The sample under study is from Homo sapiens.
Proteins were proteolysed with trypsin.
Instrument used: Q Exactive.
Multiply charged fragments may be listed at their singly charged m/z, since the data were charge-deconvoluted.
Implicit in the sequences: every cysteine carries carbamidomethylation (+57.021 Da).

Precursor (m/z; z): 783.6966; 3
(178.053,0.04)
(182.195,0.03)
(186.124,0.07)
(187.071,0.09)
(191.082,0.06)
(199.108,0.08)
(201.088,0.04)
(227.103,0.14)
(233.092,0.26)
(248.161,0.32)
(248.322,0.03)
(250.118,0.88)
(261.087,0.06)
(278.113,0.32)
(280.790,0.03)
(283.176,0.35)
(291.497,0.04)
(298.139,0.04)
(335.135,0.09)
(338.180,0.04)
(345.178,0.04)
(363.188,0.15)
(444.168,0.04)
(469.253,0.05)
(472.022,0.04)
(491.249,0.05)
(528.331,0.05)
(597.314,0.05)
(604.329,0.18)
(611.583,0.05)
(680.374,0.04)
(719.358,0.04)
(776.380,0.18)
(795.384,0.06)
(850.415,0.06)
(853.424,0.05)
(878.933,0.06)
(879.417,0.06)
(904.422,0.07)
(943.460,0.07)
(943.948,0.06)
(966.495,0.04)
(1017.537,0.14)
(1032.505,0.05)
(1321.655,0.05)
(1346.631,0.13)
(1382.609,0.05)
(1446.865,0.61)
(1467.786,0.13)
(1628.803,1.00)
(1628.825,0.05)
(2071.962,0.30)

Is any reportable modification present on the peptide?
No modifications to list.

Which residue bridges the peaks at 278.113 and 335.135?
The residue matching the gap of 57.022 is glycine (G), residue mass 57.021.

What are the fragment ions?
248.161 (y2) | 363.188 (y3) | 491.249 (y4) | 604.329 (y5) | 719.358 (y6) | 776.380 (y7) | 1032.505 (y9) | 1346.631 (y11) | 1628.803 (y14) | 850.415 (y15^2) | 878.933 (y16^2) | 943.460 (y17^2) | 2071.962 (y19) | 278.113 (b2) | 335.135 (b3) | 345.178 (y3-H2O) | 261.087 (b2-NH3) | 250.118 (a2) | 186.124 (GK internal) | 187.071 (GE internal) | 283.176 (PGK internal) | 469.253 (PGKW internal) | 597.314 (PGKWQ internal)

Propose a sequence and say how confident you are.
NYGEEGAPGKWQQQGDLQDTK (prob. 99%)

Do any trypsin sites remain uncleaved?
The peptide has 1, after K10.

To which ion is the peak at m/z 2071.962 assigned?
Ion: y19. m/z: 2071.962. Corresponds to the last 19 residues (GEEGAPGKWQQQGDLQDTK), charge 1+.

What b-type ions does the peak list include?
b2 and b3.

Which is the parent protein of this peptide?
Secretogranin-1 (CHGB, P05060), residues 473 to 493.